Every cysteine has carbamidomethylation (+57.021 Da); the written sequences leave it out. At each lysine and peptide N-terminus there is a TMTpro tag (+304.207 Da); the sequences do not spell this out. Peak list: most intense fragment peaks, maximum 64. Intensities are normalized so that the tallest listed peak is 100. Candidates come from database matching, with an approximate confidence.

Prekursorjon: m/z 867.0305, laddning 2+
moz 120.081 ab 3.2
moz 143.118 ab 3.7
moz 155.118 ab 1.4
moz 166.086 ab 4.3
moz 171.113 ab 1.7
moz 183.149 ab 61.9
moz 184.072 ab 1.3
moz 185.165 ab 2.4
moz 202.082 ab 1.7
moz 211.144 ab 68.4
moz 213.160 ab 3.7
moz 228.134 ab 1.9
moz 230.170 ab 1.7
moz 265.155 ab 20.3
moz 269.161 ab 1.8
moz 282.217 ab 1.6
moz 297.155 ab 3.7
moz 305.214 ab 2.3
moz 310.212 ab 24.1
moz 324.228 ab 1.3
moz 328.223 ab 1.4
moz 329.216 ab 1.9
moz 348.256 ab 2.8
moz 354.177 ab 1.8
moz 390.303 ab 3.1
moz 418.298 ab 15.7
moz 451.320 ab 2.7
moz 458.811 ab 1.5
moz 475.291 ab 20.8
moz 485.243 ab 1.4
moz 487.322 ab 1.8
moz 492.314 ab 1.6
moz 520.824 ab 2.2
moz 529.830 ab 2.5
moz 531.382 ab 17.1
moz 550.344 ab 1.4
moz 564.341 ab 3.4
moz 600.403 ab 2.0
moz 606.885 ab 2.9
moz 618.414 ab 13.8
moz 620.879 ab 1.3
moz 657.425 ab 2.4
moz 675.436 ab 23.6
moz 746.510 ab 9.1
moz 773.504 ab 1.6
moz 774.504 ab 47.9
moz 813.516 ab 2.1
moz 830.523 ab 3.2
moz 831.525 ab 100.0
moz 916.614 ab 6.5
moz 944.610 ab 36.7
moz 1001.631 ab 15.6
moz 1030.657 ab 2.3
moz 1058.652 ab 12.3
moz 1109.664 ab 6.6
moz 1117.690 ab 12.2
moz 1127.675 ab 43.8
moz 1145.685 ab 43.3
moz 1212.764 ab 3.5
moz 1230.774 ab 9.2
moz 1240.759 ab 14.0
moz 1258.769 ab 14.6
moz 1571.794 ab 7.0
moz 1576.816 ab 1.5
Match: LLSGVGIGGSIPIVF
Confidence: almost certain, 99%
Modified residues: only the fixed ones; Chemical formula: C76[13C]7H138N16[15N]2O21; Theoretical neutral mass: 1732.0459 Da; Precursor mass error: +0.3 ppm; Bonds covered: 13 of 14; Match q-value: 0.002; Protein match: Synaptic vesicle glycoprotein 2A (Sv2a, Q02563); Taxon: Rattus norvegicus; Specificity: one end was not made by the enzyme
Fragment annotation: imm(F) = 120.081, GI-CO internal = 143.118, y1 = 166.086, GI internal = 171.113, IP-CO internal = 183.149, GGS-H2O internal = 184.072, IV-CO internal = 185.165, GGS internal = 202.082, IP internal = 211.144, IV internal = 213.160, GIG internal = 228.134, y2 = 265.155, cleaved tag = 305.214, PIV internal = 310.212, IPI internal = 324.228, a1 = 390.303, b1 = 418.298, y4 = 475.291, b2 = 531.382, b3-H2O = 600.403, b3 = 618.414, b4-H2O = 657.425, b4 = 675.436, a5 = 746.510, b5 = 774.504, b6-H2O = 813.516, b6 = 831.525, a7 = 916.614, b7 = 944.610, b8 = 1001.631, a9 = 1030.657, b9 = 1058.652, a10 = 1117.690, b10-H2O = 1127.675, b10 = 1145.685, a11 = 1230.774, b11-H2O = 1240.759, b11 = 1258.769

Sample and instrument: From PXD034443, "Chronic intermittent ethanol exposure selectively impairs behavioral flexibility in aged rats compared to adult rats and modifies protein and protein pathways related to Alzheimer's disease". Source species: Rattus norvegicus. The sample was digested using trypsin. MS/MS acquired on Q Exactive HF.